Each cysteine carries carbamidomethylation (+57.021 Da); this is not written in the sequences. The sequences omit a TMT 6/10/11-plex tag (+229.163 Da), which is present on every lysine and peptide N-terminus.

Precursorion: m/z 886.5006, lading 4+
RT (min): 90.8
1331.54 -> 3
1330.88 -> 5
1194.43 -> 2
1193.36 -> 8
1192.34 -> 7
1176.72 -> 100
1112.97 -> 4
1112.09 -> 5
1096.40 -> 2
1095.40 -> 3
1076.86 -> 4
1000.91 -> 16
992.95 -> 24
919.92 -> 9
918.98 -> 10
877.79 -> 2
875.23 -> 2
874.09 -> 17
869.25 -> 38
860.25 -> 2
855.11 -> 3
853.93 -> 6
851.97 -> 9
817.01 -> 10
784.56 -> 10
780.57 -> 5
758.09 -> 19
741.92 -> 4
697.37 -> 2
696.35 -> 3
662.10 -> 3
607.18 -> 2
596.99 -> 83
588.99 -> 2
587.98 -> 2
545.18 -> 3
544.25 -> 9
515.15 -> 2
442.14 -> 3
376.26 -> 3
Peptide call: HLIEDLIIESSKFPAAQPPDPNQPAK, 0.90
Chemical formula: C153[13C]12H263N36[15N]3O46
Mass error: -0.6 ppm
Bond coverage: 10 of 25
From protein: Dematin (Dmtn, Q9WV69)
Protein positions: 161-186
Precursor neutral mass: 3541.973 Da
Matched peaks:
1176.72  b8
596.99  y9^2+
992.95  b13^2+
1000.91  b23^3+
784.56  b17^3+
918.98  b12^2+
817.01  b18^3+
544.25  y3
853.93  y14^2+
1112.09  b16^2+
780.57  y13^2+
1330.88  b20^2+
1076.86  b15^2+
696.35  y11^2+
376.26  y1
545.18  y3 isotope
1095.40  y8
442.14  y6^2+
588.99  b8^2+
1096.40  y8 isotope

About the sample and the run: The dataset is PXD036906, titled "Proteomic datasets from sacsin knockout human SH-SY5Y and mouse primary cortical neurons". Sample source (organism): Mus musculus. Cleaved with trypsin. Fragmented using CID. MS2 resolution: low (0.5 m/z tolerance).